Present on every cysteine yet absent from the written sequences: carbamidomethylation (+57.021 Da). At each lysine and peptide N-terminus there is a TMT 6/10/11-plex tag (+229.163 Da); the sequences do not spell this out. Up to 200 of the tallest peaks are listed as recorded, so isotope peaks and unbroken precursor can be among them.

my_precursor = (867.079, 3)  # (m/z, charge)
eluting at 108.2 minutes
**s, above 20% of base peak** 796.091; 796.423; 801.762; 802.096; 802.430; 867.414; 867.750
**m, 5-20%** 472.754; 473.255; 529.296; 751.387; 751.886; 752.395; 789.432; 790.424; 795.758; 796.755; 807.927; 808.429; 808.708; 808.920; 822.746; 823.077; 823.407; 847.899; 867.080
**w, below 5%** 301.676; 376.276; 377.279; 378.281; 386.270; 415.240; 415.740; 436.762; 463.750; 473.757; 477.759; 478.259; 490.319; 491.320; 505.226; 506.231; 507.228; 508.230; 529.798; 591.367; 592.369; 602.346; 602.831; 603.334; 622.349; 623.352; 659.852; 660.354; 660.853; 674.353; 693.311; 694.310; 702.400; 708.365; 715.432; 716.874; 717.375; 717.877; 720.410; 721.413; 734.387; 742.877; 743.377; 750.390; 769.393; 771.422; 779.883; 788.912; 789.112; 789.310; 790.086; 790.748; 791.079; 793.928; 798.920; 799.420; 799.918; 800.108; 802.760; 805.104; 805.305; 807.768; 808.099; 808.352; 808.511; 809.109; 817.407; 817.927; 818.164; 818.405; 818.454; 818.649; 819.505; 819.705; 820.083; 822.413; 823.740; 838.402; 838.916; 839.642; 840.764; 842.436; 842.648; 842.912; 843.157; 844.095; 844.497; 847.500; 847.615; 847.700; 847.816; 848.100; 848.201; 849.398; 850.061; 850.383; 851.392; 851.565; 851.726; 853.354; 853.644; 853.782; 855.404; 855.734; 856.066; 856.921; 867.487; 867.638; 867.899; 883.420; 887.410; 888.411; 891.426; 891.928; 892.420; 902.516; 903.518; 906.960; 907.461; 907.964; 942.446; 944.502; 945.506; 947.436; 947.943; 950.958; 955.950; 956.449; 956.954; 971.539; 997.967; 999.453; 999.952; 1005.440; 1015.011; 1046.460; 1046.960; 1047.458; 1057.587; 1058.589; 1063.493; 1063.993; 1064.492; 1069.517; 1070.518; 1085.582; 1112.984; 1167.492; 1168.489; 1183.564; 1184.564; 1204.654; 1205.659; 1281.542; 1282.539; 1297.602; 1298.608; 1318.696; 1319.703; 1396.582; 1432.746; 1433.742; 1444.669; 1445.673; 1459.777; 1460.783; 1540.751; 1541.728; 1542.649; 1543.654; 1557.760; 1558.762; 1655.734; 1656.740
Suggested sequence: RTDINDIFNNS[Phospho]LS[Phospho]ETNK [very strong]
PTMs: phosphorylation on S11 and phosphorylation on S13
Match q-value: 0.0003
From protein: Uncharacterized protein (PF3D7_0108300, Q8I259)
Position in protein: 1084-1100
Organism: Plasmodium falciparum
Precursor neutral mass: 2598.215 Da
Order not shown by the fragments: T2-D3, S11-L12
Assigned peaks:
472.754	b6++
808.429	b12-H3PO4++ isotope
867.080	precursor+++
807.927	b12-H3PO4++
473.255	b6++ isotope
751.886	b11-H3PO4++ isotope
789.432	y5-H3PO4
529.296	b7++
751.387	b11-H3PO4++
716.874	b10++
591.367	y3
717.375	b10++ isotope
660.354	b9++ isotope
529.798	b7++ isotope
956.449	b14-H3PO4++ isotope
376.276	y1
490.319	y2
602.831	b8++
720.410	y4
602.346	b3
603.334	b8++ isotope
659.852	b9++
887.410	y5
902.516	y6-H3PO4
944.502	b6
1057.587	b7
1557.760	y11-H3PO4
1558.762	y11-H3PO4 isotope
891.928	b13-H3PO4++ isotope
377.279	y1 isotope
415.240	b5++
1069.517	y7-H3PO4
903.518	y6-H3PO4 isotope
945.506	b6 isotope
955.950	b14-H3PO4++
1543.654	y10 isotope
888.411	y5 isotope
301.676	b3++
592.369	y3 isotope
473.757	b6++ 2nd isotope
717.877	b10++ 2nd isotope
1542.649	y10
891.426	b13-H3PO4++
1058.589	b7 isotope
1656.740	y11 isotope
999.952	y14++ isotope
1046.960	b15-H2O++ isotope
715.432	b4
1070.518	y7-H3PO4 isotope
1655.734	y11
721.413	y4 isotope
1183.564	y8-H3PO4
660.853	b9++ 2nd isotope
956.954	b14-H3PO4++ 2nd isotope
378.281	y1 2nd isotope
1298.608	y9-H3PO4 isotope
1063.993	b16-H3PO4++ isotope
1204.654	b8
1297.602	y9-H3PO4
1047.458	b15-H2O++ 2nd isotope
1281.542	y8
1205.659	b8 isotope
1432.746	b10
463.750	b6-H2O++
708.365	b10-NH3++
1184.564	y8-H3PO4 isotope
1046.460	b15-H2O++
491.320	y2 isotope
415.740	b5++ isotope
1318.696	b9
702.400	y4-H2O
1319.703	b9 isotope
856.921	b12++
1433.742	b10 isotope
1444.669	y10-H3PO4
1282.539	y8 isotope
386.270	b1
999.453	y14++
1167.492	y7
1063.493	b16-H3PO4++
1168.489	y7 isotope
1064.492	b16-H3PO4++ 2nd isotope

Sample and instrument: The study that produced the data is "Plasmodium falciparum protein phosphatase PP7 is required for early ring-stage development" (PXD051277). Species of origin: Plasmodium falciparum 3D7. Sample details: strain: 3D7 DiCre PP7-HA:loxP; material: schizonts (saponin-lysed parasite pellet); medium: RPMI 1640 with Albumax II in human erythrocytes; extract: SMOAC phosphopeptide enrichment, basic reversed-phase fractionation; tmt channels: vehicle (DMSO) vs rapamycin-induced PP7 disruption, 5 each; fraction: fraction 4. The digesting enzyme was trypsin. Fragmentation: CID; instrument: Orbitrap Eclipse.